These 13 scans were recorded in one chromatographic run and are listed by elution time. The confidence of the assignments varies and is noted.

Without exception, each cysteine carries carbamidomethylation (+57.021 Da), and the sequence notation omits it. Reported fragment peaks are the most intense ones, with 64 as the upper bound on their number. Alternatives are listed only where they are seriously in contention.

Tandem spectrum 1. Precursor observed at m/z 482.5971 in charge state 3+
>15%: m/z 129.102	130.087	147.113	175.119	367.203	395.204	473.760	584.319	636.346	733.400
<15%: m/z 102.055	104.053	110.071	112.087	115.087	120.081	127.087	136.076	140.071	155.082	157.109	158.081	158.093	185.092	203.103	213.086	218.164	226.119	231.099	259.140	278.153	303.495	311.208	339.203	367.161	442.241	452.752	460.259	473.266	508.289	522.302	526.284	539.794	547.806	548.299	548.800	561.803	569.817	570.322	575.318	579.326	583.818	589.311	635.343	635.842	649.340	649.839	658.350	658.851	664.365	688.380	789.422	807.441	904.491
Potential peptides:
  RPQDRVELTAMK at M+2 (possible, 50%)
Annotated peaks: y1 at 147.113 | y2 at 278.153 | b9++ at 548.299 | b10++ at 583.818 | b11++ at 649.340 | y1-H2O at 129.102 | y1-NH3 at 130.087 | b5-H2O at 635.343 | imm E at 102.055 | imm M at 104.053 | imm R-NH3 at 112.087 | b9++ iso1 at 548.800 | b10++ iso1 at 584.319 | b5-H2O iso1 at 636.346 | b11++ iso1 at 649.839

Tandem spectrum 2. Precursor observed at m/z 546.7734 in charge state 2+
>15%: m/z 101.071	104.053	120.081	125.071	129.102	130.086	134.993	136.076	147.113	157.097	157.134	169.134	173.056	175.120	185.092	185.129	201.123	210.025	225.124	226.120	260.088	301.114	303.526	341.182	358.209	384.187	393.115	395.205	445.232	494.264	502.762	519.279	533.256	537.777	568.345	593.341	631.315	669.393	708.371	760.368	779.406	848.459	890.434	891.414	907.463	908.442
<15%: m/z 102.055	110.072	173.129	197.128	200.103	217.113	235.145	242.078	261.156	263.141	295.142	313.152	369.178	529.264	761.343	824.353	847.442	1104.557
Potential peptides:
  DGSYTPLPNK at M+1 (confident, 99%)
Explained intensity: 23%
Annotated peaks: y1 at 147.113 | y2 at 261.156 | y3 at 358.209 | y5 at 568.345 | y6 at 669.393 | b2 at 173.056 | b3 at 260.088 | y1-H2O at 129.102 | y1-NH3 at 130.086 | y3-NH3 at 341.182 | b3-H2O at 242.078 | imm Y at 136.076

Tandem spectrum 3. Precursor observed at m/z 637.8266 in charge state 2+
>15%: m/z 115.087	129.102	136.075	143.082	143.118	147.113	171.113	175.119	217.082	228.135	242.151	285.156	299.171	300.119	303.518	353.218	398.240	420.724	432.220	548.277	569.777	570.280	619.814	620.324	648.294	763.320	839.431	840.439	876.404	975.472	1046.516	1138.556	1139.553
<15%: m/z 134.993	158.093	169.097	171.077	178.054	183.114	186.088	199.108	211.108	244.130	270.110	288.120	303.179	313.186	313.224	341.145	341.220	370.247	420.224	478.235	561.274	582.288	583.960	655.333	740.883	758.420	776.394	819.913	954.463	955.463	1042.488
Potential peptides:
  INALLDSDEGAR at M+1 (likely, 75%)
Annotated peaks: y1 at 175.119 | y3 at 303.179 | y4 at 432.220 | y9 at 975.472 | y10 at 1046.516 | b2 at 228.135 | b3 at 299.171 | y1-NH3 at 158.093 | b2-NH3 at 211.108

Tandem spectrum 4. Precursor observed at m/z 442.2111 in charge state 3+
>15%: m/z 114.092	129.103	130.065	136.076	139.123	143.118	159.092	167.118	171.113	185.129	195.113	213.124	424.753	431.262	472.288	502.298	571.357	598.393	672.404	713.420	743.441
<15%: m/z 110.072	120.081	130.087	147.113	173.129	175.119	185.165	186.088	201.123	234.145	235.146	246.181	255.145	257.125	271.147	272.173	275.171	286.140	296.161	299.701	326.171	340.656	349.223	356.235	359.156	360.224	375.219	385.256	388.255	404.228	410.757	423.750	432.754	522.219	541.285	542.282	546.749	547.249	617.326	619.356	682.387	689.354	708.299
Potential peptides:
  N(deam)DKYWDAANVK (probable, 90%)
Error: +1.5 ppm
Explained intensity: 18%
Annotated peaks: y1 at 147.113 | y2 at 246.181 | y3 at 360.224 | y4 at 431.262 | y5 at 502.298 | y6 at 617.326 | b3 at 359.156 | b4 at 522.219 | b5 at 708.299 | y1-H2O at 129.103 | y1-NH3 at 130.087 | imm Y at 136.076 | imm W at 159.092

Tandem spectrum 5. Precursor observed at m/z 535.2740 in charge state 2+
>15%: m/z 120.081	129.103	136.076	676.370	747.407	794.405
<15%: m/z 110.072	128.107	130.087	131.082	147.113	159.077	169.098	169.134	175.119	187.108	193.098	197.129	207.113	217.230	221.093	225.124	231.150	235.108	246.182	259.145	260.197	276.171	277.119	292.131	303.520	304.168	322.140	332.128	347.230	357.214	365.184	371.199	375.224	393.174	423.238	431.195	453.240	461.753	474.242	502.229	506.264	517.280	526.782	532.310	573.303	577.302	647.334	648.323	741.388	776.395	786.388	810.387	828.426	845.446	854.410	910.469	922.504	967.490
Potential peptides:
  TGYAVAMEVK at M+1 (confident, 99%)
Explained intensity: 56%
Annotated peaks: y1 at 147.113 | y2 at 246.182 | y3 at 375.224 | y4 at 506.264 | y5 at 577.302 | y6 at 676.370 | y7 at 747.407 | y8 at 910.469 | y9 at 967.490 | b2 at 159.077 | b3 at 322.140 | b4 at 393.174 | y1-H2O at 129.103 | y1-NH3 at 130.087 | y3-H2O at 357.214 | a2 at 131.082 | a4 at 365.184 | GYA internal at 292.131 | AME internal at 332.128 | VAME internal at 431.195 | imm Y at 136.076

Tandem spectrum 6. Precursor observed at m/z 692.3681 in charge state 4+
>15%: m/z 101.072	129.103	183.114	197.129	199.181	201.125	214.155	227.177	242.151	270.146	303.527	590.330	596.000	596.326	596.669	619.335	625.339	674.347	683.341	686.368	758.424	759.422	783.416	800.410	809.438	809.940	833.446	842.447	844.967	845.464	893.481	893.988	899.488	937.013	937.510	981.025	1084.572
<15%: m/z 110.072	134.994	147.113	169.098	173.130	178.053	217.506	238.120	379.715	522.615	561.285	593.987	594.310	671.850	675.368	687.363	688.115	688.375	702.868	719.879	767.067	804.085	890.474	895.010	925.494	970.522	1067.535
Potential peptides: unassigned

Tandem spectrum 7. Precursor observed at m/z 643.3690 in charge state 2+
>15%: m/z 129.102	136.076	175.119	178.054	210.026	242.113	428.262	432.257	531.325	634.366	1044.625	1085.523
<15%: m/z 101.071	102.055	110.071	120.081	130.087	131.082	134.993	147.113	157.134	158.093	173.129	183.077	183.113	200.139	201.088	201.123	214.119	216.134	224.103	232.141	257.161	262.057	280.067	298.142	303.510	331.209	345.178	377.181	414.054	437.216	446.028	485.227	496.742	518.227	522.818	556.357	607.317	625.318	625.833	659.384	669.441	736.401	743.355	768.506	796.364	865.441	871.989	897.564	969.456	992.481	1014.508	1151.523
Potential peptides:
  (ac)-AQFEVIKPGVR (likely, 80%)
Annotated peaks: y1 at 175.119 | y3 at 331.209 | y4 at 428.262 | y5 at 556.357 | y6 at 669.441 | y7 at 768.506 | y8 at 897.564 | y9 at 1044.625 | y9++ at 522.818 | b2 at 242.113 | b4 at 518.227 | y1-NH3 at 158.093 | y2-NH3 at 257.161 | b2-H2O at 224.103 | a2 at 214.119 | precursor-H2O++ at 634.366 | imm Q at 101.071 | imm E at 102.055 | imm F at 120.081

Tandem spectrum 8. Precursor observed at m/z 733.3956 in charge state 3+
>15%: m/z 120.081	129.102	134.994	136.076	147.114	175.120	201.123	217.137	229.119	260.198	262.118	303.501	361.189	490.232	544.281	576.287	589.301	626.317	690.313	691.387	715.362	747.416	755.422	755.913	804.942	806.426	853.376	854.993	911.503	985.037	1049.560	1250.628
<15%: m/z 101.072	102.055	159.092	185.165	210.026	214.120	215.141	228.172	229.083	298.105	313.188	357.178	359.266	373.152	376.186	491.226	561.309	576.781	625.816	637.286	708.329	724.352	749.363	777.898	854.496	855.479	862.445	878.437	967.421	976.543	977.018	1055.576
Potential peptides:
  VEFNVVQGNRGPQAENVVKL at M+1 (probable, 90%)
Explained intensity: 51%
Annotated peaks: y2 at 260.198 | y3 at 359.266 | y13++ at 691.387 | y14++ at 755.422 | y15++ at 804.942 | y17++ at 911.503 | y18++ at 985.037 | y19++ at 1049.560 | b2 at 229.119 | b3 at 376.186 | b4 at 490.232 | b5 at 589.301 | a2 at 201.123 | a5 at 561.309 | NV internal at 214.120 | VK internal at 228.172 | FN internal at 262.118 | NVV internal at 313.188 | FNV internal at 361.189 | imm Q at 101.072 | imm E at 102.055 | imm F at 120.081

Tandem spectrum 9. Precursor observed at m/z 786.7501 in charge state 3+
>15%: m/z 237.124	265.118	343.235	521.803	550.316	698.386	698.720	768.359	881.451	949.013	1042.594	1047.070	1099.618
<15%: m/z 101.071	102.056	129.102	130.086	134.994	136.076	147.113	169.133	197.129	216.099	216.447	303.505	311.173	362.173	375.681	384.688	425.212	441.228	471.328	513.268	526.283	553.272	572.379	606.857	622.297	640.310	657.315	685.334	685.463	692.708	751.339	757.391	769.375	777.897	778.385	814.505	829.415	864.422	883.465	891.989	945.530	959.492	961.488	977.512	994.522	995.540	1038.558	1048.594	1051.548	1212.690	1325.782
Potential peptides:
  TYPVNNQSQIIGPMELTKPVK at M+1 (probable, 85%)
Explained intensity: 73%
Annotated peaks: y1 at 147.113 | y3 at 343.235 | y4 at 471.328 | y5 at 572.379 | y6 at 685.463 | y7 at 814.505 | y8 at 945.530 | y9 at 1042.594 | y9++ at 521.803 | y10 at 1099.618 | y10++ at 550.316 | y11 at 1212.690 | y11++ at 606.857 | y12 at 1325.782 | y16++ at 891.989 | y17++ at 949.013 | y19++ at 1047.070 | y19+++ at 698.386 | b2 at 265.118 | b3 at 362.173 | y1-H2O at 129.102 | y1-NH3 at 130.086 | y16-NH3++ at 883.465 | y19-NH3++ at 1038.558 | a2 at 237.124 | PV-CO internal at 169.133 | PV internal at 197.129 | QS internal at 216.099 | PVN internal at 311.173 | PVNN internal at 425.212 | PVNNQ internal at 553.272 | imm Q at 101.071 | imm E at 102.056 | imm Y at 136.076 | y19+++ iso1 at 698.720

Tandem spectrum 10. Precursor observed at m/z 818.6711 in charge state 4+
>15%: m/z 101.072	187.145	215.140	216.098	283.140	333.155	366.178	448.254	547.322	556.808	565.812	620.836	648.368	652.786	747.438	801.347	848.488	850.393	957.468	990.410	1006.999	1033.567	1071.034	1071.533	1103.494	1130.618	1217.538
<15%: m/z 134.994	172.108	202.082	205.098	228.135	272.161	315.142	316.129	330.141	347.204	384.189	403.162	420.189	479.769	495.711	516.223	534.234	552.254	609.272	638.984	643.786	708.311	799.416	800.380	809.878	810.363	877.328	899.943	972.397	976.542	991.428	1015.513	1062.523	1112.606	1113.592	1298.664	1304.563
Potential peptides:
  TLGISGHEKFDIEGLSNDVQPGQTVTVTATR at M+1 (probable, 95%)
Explained intensity: 63%
Annotated peaks: y3 at 347.204 | y4 at 448.254 | y5 at 547.322 | y6 at 648.368 | y7 at 747.438 | y8 at 848.488 | y9 at 976.542 | y10 at 1033.567 | y11 at 1130.618 | y11++ at 565.812 | b2 at 215.140 | b3 at 272.161 | b15++ at 799.416 | b18++ at 957.468 | b19++ at 1006.999 | b20++ at 1071.034 | y9-H2O++ at 479.769 | y11-H2O at 1112.606 | y11-NH3 at 1113.592 | y11-H2O++ at 556.808 | y12-H2O++ at 620.836 | b20-NH3++ at 1062.523 | a2 at 187.145 | SN internal at 202.082 | VQ internal at 228.135 | QPG internal at 283.140 | PGQT internal at 384.189 | imm Q at 101.072 | b20++ iso1 at 1071.533

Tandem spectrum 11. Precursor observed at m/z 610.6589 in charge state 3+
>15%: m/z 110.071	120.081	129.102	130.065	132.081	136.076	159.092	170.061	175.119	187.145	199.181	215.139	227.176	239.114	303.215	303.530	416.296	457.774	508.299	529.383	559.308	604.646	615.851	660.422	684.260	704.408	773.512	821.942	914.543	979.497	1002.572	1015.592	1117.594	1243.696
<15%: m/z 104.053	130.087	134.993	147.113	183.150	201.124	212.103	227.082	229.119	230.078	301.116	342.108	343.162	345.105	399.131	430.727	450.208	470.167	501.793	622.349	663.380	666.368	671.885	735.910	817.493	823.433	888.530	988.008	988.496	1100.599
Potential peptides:
  WGDGAVDITPLSSLNKR at M+1 (confident, 99%)
Explained intensity: 39%
Annotated peaks: y1 at 175.119 | y2 at 303.215 | y6 at 704.408 | y7 at 817.493 | y8 at 914.543 | y8++ at 457.774 | y9 at 1015.592 | y9++ at 508.299 | y11 at 1243.696 | y11++ at 622.349 | y12++ at 671.885 | y14++ at 735.910 | y16++ at 821.942 | y12-NH3++ at 663.380 | precursor-NH3+++ at 604.646 | GDG internal at 230.078 | GDGA internal at 301.116 | DGAV internal at 343.162 | imm W at 159.092

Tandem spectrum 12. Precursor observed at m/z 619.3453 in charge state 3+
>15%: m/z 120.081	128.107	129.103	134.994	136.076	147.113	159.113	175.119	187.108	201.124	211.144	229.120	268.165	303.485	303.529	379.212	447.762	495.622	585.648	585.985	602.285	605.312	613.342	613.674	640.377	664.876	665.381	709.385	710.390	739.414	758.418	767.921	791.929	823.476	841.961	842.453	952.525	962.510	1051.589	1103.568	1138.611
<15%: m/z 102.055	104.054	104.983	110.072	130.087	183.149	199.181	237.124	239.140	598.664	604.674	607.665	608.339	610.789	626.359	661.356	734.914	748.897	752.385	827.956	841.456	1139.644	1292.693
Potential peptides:
  (ac)-LTDRPIRPLFPEGFR (possible, 55%)
Annotated peaks: y1 at 175.119 | y3 at 379.212 | y5 at 605.312 | y6 at 752.385 | y8 at 962.510 | y11++ at 664.876 | y12+++ at 495.622 | b7++ at 447.762 | b10++ at 626.359 | b12++ at 739.414 | b13++ at 767.921 | b14++ at 841.456 | y13-NH3++ at 791.929 | y14-H2O++ at 841.961 | y14-NH3++ at 842.453 | b2-H2O at 239.140 | a1 at 128.107 | precursor-H2O+++ at 613.342 | precursor-NH3+++ at 613.674 | imm E at 102.055 | imm F at 120.081 | y11++ iso1 at 665.381

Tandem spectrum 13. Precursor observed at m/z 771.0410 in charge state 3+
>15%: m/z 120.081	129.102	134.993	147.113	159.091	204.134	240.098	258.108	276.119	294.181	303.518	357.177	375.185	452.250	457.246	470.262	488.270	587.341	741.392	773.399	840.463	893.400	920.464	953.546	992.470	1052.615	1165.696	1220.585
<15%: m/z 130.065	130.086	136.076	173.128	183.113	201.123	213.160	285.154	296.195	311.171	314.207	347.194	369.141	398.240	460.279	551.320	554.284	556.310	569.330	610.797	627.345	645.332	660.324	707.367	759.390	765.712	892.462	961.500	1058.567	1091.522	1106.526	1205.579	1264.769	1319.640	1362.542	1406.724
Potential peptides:
  RPDYIGAFWNVVNW(diox)EEVGK (likely, 80%)
Annotated peaks: y1 at 147.113 | y2 at 204.134 | y7 at 893.400 | y8 at 992.470 | y9 at 1091.522 | y10 at 1205.579 | b5 at 645.332 | b7 at 773.399 | b8 at 920.464 | b9 at 1106.526 | b10 at 1220.585 | b10++ at 610.797 | b11 at 1319.640 | b11++ at 660.324 | y1-H2O at 129.102 | y1-NH3 at 130.086 | a8 at 892.462 | imm F at 120.081 | imm Y at 136.076 | imm W at 159.091

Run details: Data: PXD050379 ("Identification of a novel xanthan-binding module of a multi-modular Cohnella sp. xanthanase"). Sample organism: Cohnella sp. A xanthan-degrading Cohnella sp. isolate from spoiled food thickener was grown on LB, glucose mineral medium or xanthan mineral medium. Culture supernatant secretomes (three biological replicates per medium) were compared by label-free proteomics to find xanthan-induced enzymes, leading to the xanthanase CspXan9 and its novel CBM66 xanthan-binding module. Experimental condition: strain: 56 VKM B-36720; genome: JAZDQE000000000; material: culture supernatant (secretome); extract: in-gel tryptic digest. Digestion of the proteins employed trypsin. Instrument and fragmentation method: Q Exactive HF, HCD.